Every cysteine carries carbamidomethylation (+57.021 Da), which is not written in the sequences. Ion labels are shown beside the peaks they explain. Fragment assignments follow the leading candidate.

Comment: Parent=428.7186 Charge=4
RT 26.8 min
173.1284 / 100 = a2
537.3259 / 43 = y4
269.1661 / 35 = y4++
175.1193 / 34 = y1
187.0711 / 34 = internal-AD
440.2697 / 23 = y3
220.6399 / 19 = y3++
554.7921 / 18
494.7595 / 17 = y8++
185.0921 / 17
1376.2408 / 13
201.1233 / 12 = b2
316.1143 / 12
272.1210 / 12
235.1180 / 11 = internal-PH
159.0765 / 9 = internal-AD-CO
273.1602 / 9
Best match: SLSTTFSHQADPHKR [90%]
Modified residues: none
Molecular formula: C73H114N24O24
Calculated mass: 1710.8438 Da
Intensity explained: 81%
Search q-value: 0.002
Source protein: FAD assembly factor SdhE (Rmet_2482, Q1LKG7)
Position in protein: 17-31
Taxon: Cupriavidus metallidurans
Precursor neutral mass: 1710.845 Da
Specificity: one end was not made by the enzyme
Order taken from the database: S1-L2, S3-S7, H8-D11, H13-K14

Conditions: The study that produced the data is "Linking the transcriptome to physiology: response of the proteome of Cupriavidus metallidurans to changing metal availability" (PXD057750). The sample under study is from Cupriavidus metallidurans CH34. Sample details: medium: Tris-buffered mineral salt medium with sodium gluconate. The peptides result from digestion with trypsin. Fragment spectra were generated by HCD and measured on Orbitrap Exploris 480.